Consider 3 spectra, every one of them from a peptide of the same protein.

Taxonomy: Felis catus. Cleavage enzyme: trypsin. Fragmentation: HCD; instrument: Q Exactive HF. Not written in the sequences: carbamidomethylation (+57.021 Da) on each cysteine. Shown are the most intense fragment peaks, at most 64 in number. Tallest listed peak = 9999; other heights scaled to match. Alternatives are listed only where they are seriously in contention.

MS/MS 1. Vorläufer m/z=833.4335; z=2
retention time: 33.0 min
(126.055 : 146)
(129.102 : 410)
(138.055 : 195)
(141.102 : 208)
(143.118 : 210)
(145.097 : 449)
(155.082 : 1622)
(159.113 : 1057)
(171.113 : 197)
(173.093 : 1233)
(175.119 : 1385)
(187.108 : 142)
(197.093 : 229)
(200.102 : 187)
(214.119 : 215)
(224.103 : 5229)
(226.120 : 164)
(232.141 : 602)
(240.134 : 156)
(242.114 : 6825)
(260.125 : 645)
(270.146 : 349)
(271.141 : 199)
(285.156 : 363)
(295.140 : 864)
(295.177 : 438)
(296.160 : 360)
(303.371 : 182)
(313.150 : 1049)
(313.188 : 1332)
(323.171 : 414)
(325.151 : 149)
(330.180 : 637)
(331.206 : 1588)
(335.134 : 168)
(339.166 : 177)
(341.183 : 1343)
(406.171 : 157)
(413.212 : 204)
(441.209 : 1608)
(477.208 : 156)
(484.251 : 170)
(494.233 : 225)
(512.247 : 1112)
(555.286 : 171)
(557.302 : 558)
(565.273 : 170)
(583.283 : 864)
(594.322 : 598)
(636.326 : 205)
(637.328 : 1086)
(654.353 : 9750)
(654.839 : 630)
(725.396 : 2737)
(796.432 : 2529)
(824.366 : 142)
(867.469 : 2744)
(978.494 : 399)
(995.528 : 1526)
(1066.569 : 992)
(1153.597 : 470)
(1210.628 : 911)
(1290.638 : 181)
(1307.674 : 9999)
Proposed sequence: ATSVPGSAQAAAPPEVGR
How sure: secure, 99%
Other contenders: n/a
Fragment annotation:
(126.055 : 146) n/a
(129.102 : 410) n/a
(138.055 : 195) n/a
(141.102 : 208) n/a
(143.118 : 210) n/a
(145.097 : 449) a2
(155.082 : 1622) b2-H2O
(159.113 : 1057) internal SV-CO
(171.113 : 197) n/a
(173.093 : 1233) b2
(175.119 : 1385) y1
(187.108 : 142) internal SV
(197.093 : 229) n/a
(200.102 : 187) internal AQ
(214.119 : 215) internal AAA
(224.103 : 5229) n/a
(226.120 : 164) n/a
(232.141 : 602) y2
(240.134 : 156) internal AAP
(242.114 : 6825) b3-H2O
(260.125 : 645) b3
(270.146 : 349) n/a
(271.141 : 199) internal AQA
(285.156 : 363) n/a
(295.140 : 864) n/a
(295.177 : 438) n/a
(296.160 : 360) n/a
(303.371 : 182) n/a
(313.150 : 1049) internal PGSA
(313.188 : 1332) n/a
(323.171 : 414) n/a
(325.151 : 149) n/a
(330.180 : 637) n/a
(331.206 : 1588) y3
(335.134 : 168) n/a
(339.166 : 177) n/a
(341.183 : 1343) b4-H2O
(406.171 : 157) n/a
(413.212 : 204) n/a
(441.209 : 1608) internal PGSAQ
(477.208 : 156) n/a
(484.251 : 170) n/a
(494.233 : 225) n/a
(512.247 : 1112) internal PGSAQA
(555.286 : 171) n/a
(557.302 : 558) y5
(565.273 : 170) n/a
(583.283 : 864) n/a
(594.322 : 598) n/a
(636.326 : 205) n/a
(637.328 : 1086) y6-NH3
(654.353 : 9750) y6
(654.839 : 630) n/a
(725.396 : 2737) y7
(796.432 : 2529) y8
(824.366 : 142) n/a
(867.469 : 2744) y9
(978.494 : 399) y10-NH3
(995.528 : 1526) y10
(1066.569 : 992) y11
(1153.597 : 470) y12
(1210.628 : 911) y13
(1290.638 : 181) y14-NH3
(1307.674 : 9999) y14

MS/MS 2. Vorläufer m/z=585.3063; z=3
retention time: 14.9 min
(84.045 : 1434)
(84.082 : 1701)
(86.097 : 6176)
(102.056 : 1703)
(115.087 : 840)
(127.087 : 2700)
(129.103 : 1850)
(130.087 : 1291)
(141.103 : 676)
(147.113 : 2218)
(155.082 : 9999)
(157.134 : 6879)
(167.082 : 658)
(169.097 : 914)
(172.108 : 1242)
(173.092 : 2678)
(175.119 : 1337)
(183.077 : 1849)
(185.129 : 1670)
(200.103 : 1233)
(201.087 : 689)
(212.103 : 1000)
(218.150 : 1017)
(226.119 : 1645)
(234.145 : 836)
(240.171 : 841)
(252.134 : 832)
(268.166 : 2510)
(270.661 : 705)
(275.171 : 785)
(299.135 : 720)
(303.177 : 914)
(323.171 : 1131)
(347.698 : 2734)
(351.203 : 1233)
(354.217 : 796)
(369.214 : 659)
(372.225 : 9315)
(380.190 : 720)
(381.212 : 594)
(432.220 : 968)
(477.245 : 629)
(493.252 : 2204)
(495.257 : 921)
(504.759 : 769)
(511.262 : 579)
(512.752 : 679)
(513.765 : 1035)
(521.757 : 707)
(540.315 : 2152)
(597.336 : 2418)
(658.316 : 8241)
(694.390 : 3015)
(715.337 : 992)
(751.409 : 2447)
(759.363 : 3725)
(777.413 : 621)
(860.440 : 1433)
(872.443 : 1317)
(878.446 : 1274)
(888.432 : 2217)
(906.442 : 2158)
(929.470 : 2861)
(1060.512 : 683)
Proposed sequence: EAGPRPPGSGPGPGPAPGAK
How sure: secure, 99%
Other contenders: n/a
Fragment annotation:
(84.045 : 1434) E-H2O immonium
(84.082 : 1701) K-NH3 immonium
(86.097 : 6176) n/a
(102.056 : 1703) a1
(115.087 : 840) n/a
(127.087 : 2700) n/a
(129.103 : 1850) y1-H2O
(130.087 : 1291) y1-NH3
(141.103 : 676) n/a
(147.113 : 2218) y1
(155.082 : 9999) n/a
(157.134 : 6879) n/a
(167.082 : 658) n/a
(169.097 : 914) n/a
(172.108 : 1242) n/a
(173.092 : 2678) a2
(175.119 : 1337) n/a
(183.077 : 1849) b2-H2O
(185.129 : 1670) n/a
(200.103 : 1233) n/a
(201.087 : 689) b2
(212.103 : 1000) internal GPG
(218.150 : 1017) y2
(226.119 : 1645) internal AGP
(234.145 : 836) n/a
(240.171 : 841) n/a
(252.134 : 832) internal PPG
(268.166 : 2510) n/a
(270.661 : 705) y6²⁺
(275.171 : 785) y3
(299.135 : 720) n/a
(303.177 : 914) n/a
(323.171 : 1131) internal PGPA
(347.698 : 2734) y8²⁺
(351.203 : 1233) n/a
(354.217 : 796) y4-H2O
(369.214 : 659) n/a
(372.225 : 9315) y4
(380.190 : 720) n/a
(381.212 : 594) n/a
(432.220 : 968) n/a
(477.245 : 629) internal PGPGPA
(493.252 : 2204) b5-H2O
(495.257 : 921) n/a
(504.759 : 769) n/a
(511.262 : 579) b5
(512.752 : 679) n/a
(513.765 : 1035) n/a
(521.757 : 707) b12-H2O²⁺
(540.315 : 2152) y6
(597.336 : 2418) y7
(658.316 : 8241) n/a
(694.390 : 3015) y8
(715.337 : 992) n/a
(751.409 : 2447) y9
(759.363 : 3725) n/a
(777.413 : 621) y18²⁺
(860.440 : 1433) n/a
(872.443 : 1317) n/a
(878.446 : 1274) a10
(888.432 : 2217) b10-H2O
(906.442 : 2158) b10
(929.470 : 2861) n/a
(1060.512 : 683) b12
Another precursor seems to contribute: GSPGLTPEEGAR (2+), giving y1 175.119, b4 299.135, y3 303.177, y4 432.220, y6 658.316, y7 759.363, y8 872.443, y9 929.470

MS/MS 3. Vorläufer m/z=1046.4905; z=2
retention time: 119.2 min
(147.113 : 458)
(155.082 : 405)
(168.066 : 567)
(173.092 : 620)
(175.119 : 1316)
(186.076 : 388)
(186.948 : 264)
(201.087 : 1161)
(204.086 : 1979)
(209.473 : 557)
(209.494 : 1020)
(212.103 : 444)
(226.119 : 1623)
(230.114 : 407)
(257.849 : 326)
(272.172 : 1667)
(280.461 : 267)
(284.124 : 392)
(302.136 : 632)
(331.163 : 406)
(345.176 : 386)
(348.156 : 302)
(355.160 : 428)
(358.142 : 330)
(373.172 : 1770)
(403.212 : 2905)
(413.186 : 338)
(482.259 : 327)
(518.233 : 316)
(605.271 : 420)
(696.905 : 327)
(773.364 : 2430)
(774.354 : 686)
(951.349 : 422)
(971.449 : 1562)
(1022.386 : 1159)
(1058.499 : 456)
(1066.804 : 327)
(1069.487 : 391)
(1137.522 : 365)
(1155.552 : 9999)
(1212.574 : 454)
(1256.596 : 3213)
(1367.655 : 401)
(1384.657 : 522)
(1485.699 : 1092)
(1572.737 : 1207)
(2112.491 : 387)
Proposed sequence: ATAEFSTQTPSPTPASDMPR
How sure: secure, 99%
Other contenders: n/a
Fragment annotation:
(147.113 : 458) n/a
(155.082 : 405) b2-H2O
(168.066 : 567) n/a
(173.092 : 620) b2
(175.119 : 1316) y1
(186.076 : 388) n/a
(186.948 : 264) n/a
(201.087 : 1161) internal AE
(204.086 : 1979) n/a
(209.473 : 557) n/a
(209.494 : 1020) n/a
(212.103 : 444) internal TQ-H2O
(226.119 : 1623) b3-H2O
(230.114 : 407) internal TQ
(257.849 : 326) n/a
(272.172 : 1667) y2
(280.461 : 267) n/a
(284.124 : 392) internal TAE-H2O
(302.136 : 632) internal TAE
(331.163 : 406) internal TQT
(345.176 : 386) a4
(348.156 : 302) internal AEF
(355.160 : 428) b4-H2O
(358.142 : 330) n/a
(373.172 : 1770) b4
(403.212 : 2905) y3
(413.186 : 338) n/a
(482.259 : 327) n/a
(518.233 : 316) y4
(605.271 : 420) y5
(696.905 : 327) n/a
(773.364 : 2430) y7
(774.354 : 686) n/a
(951.349 : 422) n/a
(971.449 : 1562) n/a
(1022.386 : 1159) n/a
(1058.499 : 456) y10
(1066.804 : 327) n/a
(1069.487 : 391) n/a
(1137.522 : 365) n/a
(1155.552 : 9999) y11
(1212.574 : 454) n/a
(1256.596 : 3213) y12
(1367.655 : 401) n/a
(1384.657 : 522) y13
(1485.699 : 1092) y14
(1572.737 : 1207) y15
(2112.491 : 387) n/a

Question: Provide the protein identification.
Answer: Zinc finger piccolo-type domain-containing protein (BSN, A0ABI7ZKT6).